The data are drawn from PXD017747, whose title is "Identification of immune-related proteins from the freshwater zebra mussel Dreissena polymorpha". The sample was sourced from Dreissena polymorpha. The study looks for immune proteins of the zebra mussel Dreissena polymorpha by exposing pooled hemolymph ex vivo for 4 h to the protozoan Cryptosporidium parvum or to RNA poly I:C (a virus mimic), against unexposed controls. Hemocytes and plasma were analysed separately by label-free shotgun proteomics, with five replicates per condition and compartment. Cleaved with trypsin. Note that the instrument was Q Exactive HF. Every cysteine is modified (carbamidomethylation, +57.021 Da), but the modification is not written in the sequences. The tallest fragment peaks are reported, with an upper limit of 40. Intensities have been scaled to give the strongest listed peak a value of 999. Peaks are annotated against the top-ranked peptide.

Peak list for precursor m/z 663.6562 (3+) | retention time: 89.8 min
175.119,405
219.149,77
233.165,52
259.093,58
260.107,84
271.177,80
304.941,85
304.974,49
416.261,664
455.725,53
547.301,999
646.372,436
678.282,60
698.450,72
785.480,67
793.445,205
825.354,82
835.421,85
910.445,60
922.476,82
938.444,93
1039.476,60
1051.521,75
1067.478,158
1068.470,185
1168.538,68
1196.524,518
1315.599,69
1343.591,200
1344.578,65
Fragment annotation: [(175.119, "y1 +R"), (416.261, "y4 +GAL"), (547.301, "y5 +M"), (646.372, "y6 +V"), (793.445, "y7 +F"), (922.476, "y8 +E"), (1051.521, "y9 +E"), (835.421, "y14 2+"), (678.282, "b6"), (825.354, "b7 +F"), (938.444, "b8 +I"), (1067.478, "b9 +E"), (1196.524, "b10 +E"), (1343.591, "b11 +F"), (271.177, "y2-NH3"), (910.445, "a8"), (1315.599, "a11"), (259.093, "internal EE"), (260.107, "internal MGA")]
Ranking: {"DGFSDRFIEEFVMGALR": "99%"}
Modifications: none | Molecular formula: C89H133N23O27S | Precursor mass error: +0.3 ppm | Share of listed intensity explained: 84% | Residues whose order the peaks leave open: D1-F3, S4-R6, G14-L16